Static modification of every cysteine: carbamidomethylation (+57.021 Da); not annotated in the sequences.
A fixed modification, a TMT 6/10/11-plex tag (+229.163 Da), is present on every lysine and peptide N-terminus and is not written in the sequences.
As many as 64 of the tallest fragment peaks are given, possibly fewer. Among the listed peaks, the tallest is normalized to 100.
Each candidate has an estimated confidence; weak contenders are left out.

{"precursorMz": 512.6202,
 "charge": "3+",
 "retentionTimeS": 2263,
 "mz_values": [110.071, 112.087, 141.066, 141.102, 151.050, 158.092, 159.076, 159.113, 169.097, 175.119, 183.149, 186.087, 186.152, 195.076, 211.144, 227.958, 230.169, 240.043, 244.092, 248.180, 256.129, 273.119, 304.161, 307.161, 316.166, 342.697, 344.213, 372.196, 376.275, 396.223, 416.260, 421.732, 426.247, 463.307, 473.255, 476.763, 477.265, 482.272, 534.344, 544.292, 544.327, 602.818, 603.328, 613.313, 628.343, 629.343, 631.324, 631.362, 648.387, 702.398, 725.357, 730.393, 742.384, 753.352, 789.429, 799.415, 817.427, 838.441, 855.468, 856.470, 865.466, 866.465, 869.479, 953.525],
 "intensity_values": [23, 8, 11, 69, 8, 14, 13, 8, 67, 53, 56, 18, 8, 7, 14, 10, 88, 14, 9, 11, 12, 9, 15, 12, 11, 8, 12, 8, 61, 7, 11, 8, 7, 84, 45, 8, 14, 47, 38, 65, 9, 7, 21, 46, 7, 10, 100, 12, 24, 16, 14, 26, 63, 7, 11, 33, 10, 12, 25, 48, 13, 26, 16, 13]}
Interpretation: NEASVSANASK [high, 99%]
Mods: only the fixed ones; Elemental formula: C58[13C]8H112N16[15N]2O23; Theoretical neutral mass: 1534.8357 Da; Precursor error: +2.0 ppm; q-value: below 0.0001; Protein match: Glycylpeptide N-tetradecanoyltransferase (Nmt, O61613); Position in protein: 60-70; Protein's organism: Drosophila melanogaster; Order not shown by the fragments: none
Peak identities: 376.275 y1 | 463.307 y2 | 534.344 y3 | 648.387 y4 | 344.213 b1 | 473.255 b2 | 544.292 b3 | 631.324 b4 | 730.393 b5 | 817.427 b6 | 631.362 y4-17 | 702.398 y5-17 | 789.429 y6-17 | 613.313 b4-18 | 799.415 b6-18 | 603.328 a4 | 273.119 internal-SAN | 230.169 cleaved tag

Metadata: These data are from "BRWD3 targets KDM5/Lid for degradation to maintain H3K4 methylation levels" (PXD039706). Taxonomy: Drosophila melanogaster. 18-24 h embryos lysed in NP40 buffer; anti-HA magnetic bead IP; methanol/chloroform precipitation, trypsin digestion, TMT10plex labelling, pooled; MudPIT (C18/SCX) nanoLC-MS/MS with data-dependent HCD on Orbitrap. Conditions of this sample: material: embryos; time: 18-24 h after egg laying; extract: anti-HA immunoprecipitation; mixed conditions: BRWD3-HA IP and Oregon-R control IP, 3 replicates each. Enzymatic digestion was performed using trypsin. Note that the data were acquired on Orbitrap Fusion with HCD fragmentation.